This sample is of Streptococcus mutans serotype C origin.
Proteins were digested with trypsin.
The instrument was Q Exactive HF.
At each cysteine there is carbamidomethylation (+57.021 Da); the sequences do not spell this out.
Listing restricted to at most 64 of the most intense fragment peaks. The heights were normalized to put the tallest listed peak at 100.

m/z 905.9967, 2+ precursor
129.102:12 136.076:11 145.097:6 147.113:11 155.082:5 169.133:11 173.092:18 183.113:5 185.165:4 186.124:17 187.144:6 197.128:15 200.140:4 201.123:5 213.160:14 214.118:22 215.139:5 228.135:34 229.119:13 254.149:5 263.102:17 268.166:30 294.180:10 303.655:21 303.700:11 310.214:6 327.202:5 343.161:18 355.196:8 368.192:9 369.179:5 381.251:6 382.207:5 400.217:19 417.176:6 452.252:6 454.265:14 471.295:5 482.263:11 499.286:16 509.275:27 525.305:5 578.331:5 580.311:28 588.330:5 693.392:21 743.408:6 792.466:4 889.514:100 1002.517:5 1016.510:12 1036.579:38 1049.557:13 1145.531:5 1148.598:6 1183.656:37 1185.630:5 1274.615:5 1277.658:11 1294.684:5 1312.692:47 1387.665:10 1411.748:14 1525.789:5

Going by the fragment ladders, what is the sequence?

Precursor at m/z 905.9967 and 2+, hence neutral mass 1809.979 Da.

y series, read from the C-terminus, beginning at water plus a proton (19.018):
y1 147.113: +128.095 = K
y2 294.180: +147.067 = F
y4 452.252: +158.072 = a gap, perhaps A + S, or G + T
y5 509.275: +57.023 = G
y6 580.311: +71.036 = A
y7 693.392: +113.081 = L/I
y8 792.466: +99.074 = V
y9 889.514: +97.048 = P
y10 1036.579: +147.065 = F
y11 1183.656: +147.077 = F
y12 1312.692: +129.036 = E
y13 1411.748: +99.056 = V
y14 1525.789: +114.041 = N
Subtract the last y ion from the whole peptide (MH+): 285.20 = a stretch of undetermined residues

Reading from the N-terminal end, the b series starts at a proton (1.007):
b2 173.092: +172.085 = a gap, perhaps A + T
b4 400.217: +227.125 = a gap, perhaps A + R, or L/I + N, or Q + V
b5 499.286: +99.069 = V

Given the precursor mass, the b ion at 173.092 and the y ion at 1525.789 break bonds that are 113.11 apart: L/I

What the steps support is <172.085>LNVEFFPVLAG<158.072>FK; they leave the rest open. Leu and Ile weigh the same, so both are written L.

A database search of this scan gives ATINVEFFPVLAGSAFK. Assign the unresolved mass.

The gap of 172.085 is AT, calculated 172.085.
The gap of 158.072 is SA, calculated 158.069.
Its calculated mass is 1809.967 Da, and the precursor gives 1809.979.

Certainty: fairly confident, 90%
Matched peaks: 889.514 -> y9, 1312.692 -> y12, 1036.579 -> y10, 1183.656 -> y11, 228.135 -> IN internal, 268.166 -> b3-18, 580.311 -> y6, 509.275 -> y5, 214.118 -> NV internal, 693.392 -> y7, 400.217 -> b4, 343.161 -> NVE internal, 173.092 -> b2, 186.124 -> NV-28 internal, 499.286 -> b5, 197.128 -> PV internal, 1411.748 -> y13, 213.160 -> VL internal, 229.119 -> VE internal, 129.102 -> y1-18, 482.263 -> b5-17, 169.133 -> PV-28 internal, 147.113 -> y1, 294.180 -> y2, 310.214 -> PVL internal, 145.097 -> a2, 381.251 -> PVLA internal, 187.144 -> TI-28 internal, 452.252 -> y4, 525.305 -> PVLAGS internal, 382.207 -> b4-18, 1525.789 -> y14, 155.082 -> b2-18, 201.123 -> VE-28 internal, 327.202 -> INV internal, 215.139 -> TI internal, 1294.684 -> y12-18, 471.295 -> a5, 792.466 -> y8, 200.140 -> IN-28 internal, 185.165 -> VL-28 internal